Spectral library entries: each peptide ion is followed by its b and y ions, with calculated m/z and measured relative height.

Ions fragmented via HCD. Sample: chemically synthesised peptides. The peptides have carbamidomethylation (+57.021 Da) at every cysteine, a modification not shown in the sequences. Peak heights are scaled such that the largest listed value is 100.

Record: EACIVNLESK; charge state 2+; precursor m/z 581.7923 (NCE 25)
147.113   2 (y1), 201.087   8 (b2), 234.145   15 (y2), 361.118   19 (b3), 363.187   9 (y3)
474.202   5 (b4), 476.271   10 (y4), 481.752   37 (y8++), 517.271   4 (y9++), 590.314   55 (y5)
689.383   100 (y6), 800.397   2 (b7), 802.467   44 (y7), 962.498   25 (y8), 1033.535   2 (y9)

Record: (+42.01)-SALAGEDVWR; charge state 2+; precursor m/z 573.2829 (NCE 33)
175.119   20 (y1), 201.087   18 (b2), 314.171   68 (b3), 361.198   11 (y2), 385.208   11 (b4)
442.230   2 (b5), 460.267   25 (y3), 575.294   17 (y4), 704.336   10 (y5), 761.358   100 (y6)
832.395   94 (y7), 945.479   6 (y8)

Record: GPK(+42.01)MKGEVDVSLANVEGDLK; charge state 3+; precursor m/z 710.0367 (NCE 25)
147.113   8 (y1), 260.197   9 (y2), 325.187   8 (b3), 432.245   16 (y4), 456.228   4 (b4)
479.764   3 (y9++), 492.745   52 (b9++), 523.280   2 (y10++), 542.279   35 (b10++), 561.288   28 (y5)
585.795   39 (b11++), 642.337   16 (b12++), 660.356   15 (y6), 677.855   14 (b13++), 734.877   7 (b14++)
770.387   9 (b7), 774.399   64 (y7), 784.411   16 (b15++), 845.436   100 (y8), 848.932   3 (b16++)
869.455   11 (b8), 902.461   9 (y17++), 958.520   35 (y9), 984.482   26 (b9), 1045.552   54 (y10)
1083.550   17 (b10), 1170.582   14 (b11), 1259.648   3 (y12)

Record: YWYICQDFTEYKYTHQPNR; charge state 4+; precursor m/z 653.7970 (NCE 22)
350.150   47 (b2), 386.215   5 (y3), 479.569   3 (y11+++), 513.213   13 (b3), 528.592   4 (y12+++)
603.804   3 (y9++), 609.620   1 (y14+++), 626.297   5 (b4), 662.964   35 (y15+++), 668.326   4 (y10++)
700.658   27 (y16+++), 718.849   9 (y11++), 742.991   3 (b16+++), 752.380   1 (y6), 755.013   100 (y17+++)
792.384   8 (y12++), 817.039   8 (y18+++), 849.897   8 (y13++), 913.926   6 (y14++), 915.443   4 (y7)
993.942   18 (y15++), 1029.413   1 (b7)

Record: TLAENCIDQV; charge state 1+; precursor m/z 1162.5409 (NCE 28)
286.176   21 (b3), 415.219   18 (b4), 529.262   59 (b5), 634.286   39 (y5), 689.292   100 (b6)
748.329   21 (y6), 802.376   47 (b7), 917.403   92 (b8), 948.409   28 (y8), 1045.462   32 (b9)

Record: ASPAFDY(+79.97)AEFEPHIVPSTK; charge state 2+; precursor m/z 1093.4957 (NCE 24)
327.166   2 (b4), 432.245   53 (y4), 474.235   4 (b5), 531.314   19 (y5), 589.262   2 (b6)
644.398   2 (y6), 799.369   2 (y13++), 832.291   3 (b7), 856.882   5 (y14++), 878.509   32 (y8)
903.328   2 (b8), 930.416   12 (y15++), 1007.552   13 (y9), 1014.461   100 (y17++), 1020.443   2 (b18++)
1032.371   7 (b9), 1057.977   4 (y18++), 1154.620   11 (y10), 1179.439   7 (b10), 1283.663   5 (y11)
1308.482   9 (b11), 1354.700   5 (y12), 1542.594   2 (b13), 1597.730   2 (y13), 1655.678   7 (b14)
1712.757   4 (y14), 1754.746   15 (b15)

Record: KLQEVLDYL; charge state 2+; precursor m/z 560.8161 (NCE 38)
132.102   100 (y1), 242.186   13 (b2), 295.165   52 (y2), 370.245   30 (b3), 499.287   35 (b4)
598.356   70 (b5), 711.440   26 (b6), 826.467   96 (b7)

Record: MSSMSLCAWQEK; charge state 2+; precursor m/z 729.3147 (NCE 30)
147.113   16 (y1), 219.080   25 (b2), 276.155   12 (y2), 306.112   50 (b3), 404.214   21 (y3)
590.293   28 (y4), 661.330   30 (y5), 821.361   59 (y6), 934.445   38 (y7), 1021.477   100 (y8)
1152.518   17 (y9), 1239.550   19 (y10), 1326.582   15 (y11)

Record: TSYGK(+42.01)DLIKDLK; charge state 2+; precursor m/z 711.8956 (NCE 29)
147.113   29 (y1), 189.087   17 (b2), 260.197   70 (y2), 352.150   3 (b3), 375.224   18 (y3)
409.172   3 (b4), 503.319   28 (y4), 507.813   4 (y8++), 536.324   25 (y9++), 579.277   4 (b5)
582.301   10 (b10++), 616.403   14 (y5), 617.856   100 (y10++), 661.372   35 (y11++), 694.304   9 (b6)
729.487   16 (y6), 807.388   7 (b7), 844.514   37 (y7), 920.472   6 (b8), 1014.619   12 (y8)
1071.641   53 (y9), 1163.594   49 (b10), 1234.704   23 (y10), 1276.678   13 (b11), 1321.736   3 (y11)

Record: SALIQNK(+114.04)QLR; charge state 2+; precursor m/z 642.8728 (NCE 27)
159.076   9 (b2), 175.119   10 (y1), 272.160   63 (b3), 288.203   6 (y2), 385.245   12 (b4)
416.262   11 (y3), 450.754   7 (y6++), 499.275   2 (b8++), 507.296   27 (y7++), 513.303   3 (b5)
563.838   25 (y8++), 599.357   2 (y9++), 627.346   1 (b6), 658.399   13 (y4), 772.442   46 (y5)
869.484   2 (b7), 900.501   100 (y6), 997.543   2 (b8), 1013.585   36 (y7), 1110.627   4 (b9)
1126.669   7 (y8)

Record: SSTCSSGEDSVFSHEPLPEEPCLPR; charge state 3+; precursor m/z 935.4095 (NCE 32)
175.071   9 (b2), 175.119   4 (y1), 272.172   11 (y2), 321.673   2 (y5++), 385.256   3 (y3)
436.150   4 (b4), 499.242   20 (y8++), 523.182   2 (b5), 604.311   2 (y10++), 642.339   47 (y5)
668.832   2 (y11++), 737.361   6 (y12++), 771.382   17 (y6), 780.877   6 (y13++), 854.412   8 (y14++)
900.424   8 (y7), 903.946   4 (y15++), 947.462   11 (y16++), 997.477   76 (y8), 1004.975   7 (y17++)
1069.497   4 (y18++), 1098.007   18 (y19++), 1110.561   6 (y9), 1141.523   20 (y20++), 1185.039   25 (y21++)
1207.614   100 (y10), 1265.055   9 (y22++), 1315.578   2 (y23++), 1336.657   17 (y11), 1473.715   7 (y12)
1560.748   8 (y13), 1707.816   4 (y14)

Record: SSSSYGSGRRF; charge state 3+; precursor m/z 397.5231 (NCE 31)
175.071   29 (b2), 268.159   4 (y4++), 322.187   5 (y2), 340.185   18 (y6++), 421.717   28 (y7++)
465.233   50 (y8++), 508.749   100 (y9++), 552.265   38 (y10++), 679.363   8 (y6), 842.427   5 (y7)